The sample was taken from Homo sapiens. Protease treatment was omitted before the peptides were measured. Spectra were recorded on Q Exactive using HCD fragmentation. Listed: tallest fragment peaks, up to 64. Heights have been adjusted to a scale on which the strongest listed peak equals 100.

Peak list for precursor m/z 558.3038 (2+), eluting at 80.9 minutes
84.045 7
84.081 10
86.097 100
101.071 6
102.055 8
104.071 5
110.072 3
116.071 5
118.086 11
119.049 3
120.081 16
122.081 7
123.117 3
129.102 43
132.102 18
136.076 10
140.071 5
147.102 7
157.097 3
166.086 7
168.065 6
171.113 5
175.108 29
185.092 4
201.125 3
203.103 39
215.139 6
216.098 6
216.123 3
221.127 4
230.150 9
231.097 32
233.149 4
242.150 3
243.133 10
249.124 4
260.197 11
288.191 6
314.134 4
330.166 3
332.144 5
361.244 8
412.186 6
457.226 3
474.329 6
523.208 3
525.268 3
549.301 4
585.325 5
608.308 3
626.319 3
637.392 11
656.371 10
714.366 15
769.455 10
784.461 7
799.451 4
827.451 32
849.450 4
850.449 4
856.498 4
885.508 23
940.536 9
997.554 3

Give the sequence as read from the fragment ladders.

The precursor at m/z 558.3038, charge 2+, has a neutral mass of 1114.593 Da.

The y ions, taken from the C-terminus, build up from water plus a proton (19.018):
y1 132.102: +113.084 = L/I
y2 260.197: +128.095 = K
y3 361.244: +101.047 = T
y4 474.329: +113.085 = L/I
y5 637.392: +163.063 = Y
y6 784.461: +147.069 = F
y7 885.508: +101.047 = T
Intact peptide (MH+) less the final y ion: 230.09 = possibly E + T, or M + V

b series read N-terminus first; origin at a proton (1.007):
b2 231.097: +230.090 = possibly E + T, or M + V
b3 332.144: +101.047 = T

So far the sequence reads <gap 230.090>TFYLTKL, with masses in place of the unread parts. L stands for leucine or isoleucine, which have the same mass.

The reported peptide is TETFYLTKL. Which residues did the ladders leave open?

TE weighs 230.090, for the gap of 230.090.
Peptide mass: 1114.591 Da (calculated).

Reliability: 99%
Ions assigned:
mz,ion
86.097,imm(L/I)
203.103,a2
231.097,b2
885.508,y7
132.102,y1
120.081,imm(F)
637.392,y5
260.197,y2
136.076,imm(Y)
84.081,imm(K-NH3)
230.150,internal TK
361.244,y3
102.055,imm(E)
84.045,imm(E-H2O)
784.461,y6
215.139,internal LT
474.329,y4
412.186,internal TFY
332.144,b3
314.134,b3-H2O
549.301,parent-H2O 2+
249.124,internal TF
221.127,internal TF-CO
525.268,internal TFYL